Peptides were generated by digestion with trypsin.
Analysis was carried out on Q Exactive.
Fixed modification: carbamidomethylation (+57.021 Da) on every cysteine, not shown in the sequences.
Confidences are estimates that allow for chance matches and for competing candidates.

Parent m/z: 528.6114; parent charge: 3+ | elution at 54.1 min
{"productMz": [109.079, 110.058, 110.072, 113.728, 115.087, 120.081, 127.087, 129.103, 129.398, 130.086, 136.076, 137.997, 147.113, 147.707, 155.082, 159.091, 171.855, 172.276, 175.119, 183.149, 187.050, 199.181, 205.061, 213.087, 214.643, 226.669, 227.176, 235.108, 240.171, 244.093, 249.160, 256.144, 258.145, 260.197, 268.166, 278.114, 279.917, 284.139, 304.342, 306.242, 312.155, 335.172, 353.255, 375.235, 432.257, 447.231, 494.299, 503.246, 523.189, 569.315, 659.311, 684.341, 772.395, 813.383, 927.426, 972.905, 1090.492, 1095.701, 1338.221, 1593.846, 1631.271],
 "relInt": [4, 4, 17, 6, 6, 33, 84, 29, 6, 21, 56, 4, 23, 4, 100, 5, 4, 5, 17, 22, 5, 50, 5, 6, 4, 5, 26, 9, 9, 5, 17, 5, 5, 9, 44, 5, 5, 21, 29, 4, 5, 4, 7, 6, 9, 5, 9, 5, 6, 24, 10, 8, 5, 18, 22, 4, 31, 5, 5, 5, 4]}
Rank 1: GPLIIYNEDHGVTR, probability 99%
Molecular formula: C70H110N20O22
Explained intensity: 58%
Cleavages seen: 10 of 13
Precursor neutral mass: 1582.812 Da
Identified fragments:
175.119 → y1
375.235 → y3
432.257 → y4
569.315 → y5
684.341 → y6
813.383 → y7
927.426 → y8
1090.492 → y9
155.082 → b2
268.166 → b3
127.087 → a2
240.171 → a3
199.181 → int(LI-CO)
227.176 → int(LI)
244.093 → int(NE)
258.145 → int(GVT)
278.114 → int(YN)
110.072 → H immonium
136.076 → Y immonium